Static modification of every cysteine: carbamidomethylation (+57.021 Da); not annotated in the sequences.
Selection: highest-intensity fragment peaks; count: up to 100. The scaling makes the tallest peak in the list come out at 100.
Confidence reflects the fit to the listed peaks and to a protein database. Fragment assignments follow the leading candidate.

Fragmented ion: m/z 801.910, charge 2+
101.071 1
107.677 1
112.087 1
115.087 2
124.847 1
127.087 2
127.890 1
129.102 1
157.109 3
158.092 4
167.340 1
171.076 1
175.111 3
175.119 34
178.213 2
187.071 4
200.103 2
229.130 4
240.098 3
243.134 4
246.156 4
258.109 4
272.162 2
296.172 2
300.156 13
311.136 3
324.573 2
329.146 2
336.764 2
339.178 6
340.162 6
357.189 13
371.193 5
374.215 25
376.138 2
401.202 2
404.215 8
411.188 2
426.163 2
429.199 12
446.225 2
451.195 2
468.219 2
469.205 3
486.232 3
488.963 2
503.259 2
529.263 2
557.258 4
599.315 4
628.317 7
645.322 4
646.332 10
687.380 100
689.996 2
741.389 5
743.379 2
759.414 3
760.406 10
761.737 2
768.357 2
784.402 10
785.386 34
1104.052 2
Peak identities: none
ID: no confident match

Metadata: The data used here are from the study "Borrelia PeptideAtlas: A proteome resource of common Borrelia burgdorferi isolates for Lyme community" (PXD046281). Species sampled: Borreliella burgdorferi. Recorded for this sample: run type: fraction series; strain: B31-5A4; extract: total proteome, high pH reversed-phase fractionation; fraction: fraction 4.